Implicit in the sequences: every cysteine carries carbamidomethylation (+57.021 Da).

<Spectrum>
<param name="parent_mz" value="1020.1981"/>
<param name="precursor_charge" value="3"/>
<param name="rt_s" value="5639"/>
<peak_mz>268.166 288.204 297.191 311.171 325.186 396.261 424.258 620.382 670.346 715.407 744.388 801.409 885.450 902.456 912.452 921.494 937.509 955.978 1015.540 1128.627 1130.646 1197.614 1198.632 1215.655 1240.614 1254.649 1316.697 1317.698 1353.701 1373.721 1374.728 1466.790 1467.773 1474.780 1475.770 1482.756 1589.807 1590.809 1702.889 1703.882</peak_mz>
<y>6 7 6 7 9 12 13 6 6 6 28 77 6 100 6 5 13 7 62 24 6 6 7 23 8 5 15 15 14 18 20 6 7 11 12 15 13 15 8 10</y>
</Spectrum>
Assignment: [Carbamyl]-PGLTLCAKGCAAILDTGTSLITGPTEEIR 85%
Modified residues: carbamylation on the N-terminus
Theoretical neutral mass: 3057.5475 Da
Explained intensity: 73%
Protein: Napsin-A (NAPSA, O96009)
Taxon: Homo sapiens
Precursor neutral mass: 3057.572 Da
Stretches of unproven order: P1-L3, T4-I13, P24-E27, I28-R29
Peak identities: 288.204: y2+, 311.171: b3+, 744.388: y6+, 801.409: y7+, 902.456: y8+, 1015.540: y9+, 1128.627: y10+, 1197.614: b24-H2O++, 1198.632: y11-NH3+, 1215.655: y11+, 1316.697: y12+, 1317.698: y12+ M+1, 1373.721: y13+, 1374.728: y13+ M+1, 1474.780: y14+, 1589.807: y15+, 1590.809: y15+ M+1, 1702.889: y16+, 1703.882: y16+ M+1

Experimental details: Sample source (organism): Homo sapiens. Conditions of this sample: material: lung tissue; clinical group: adjacent non-malignant lung tissue; method: nanoLC-MS/MS, Q Exactive Plus, data-dependent, label-free. These are HCD spectra.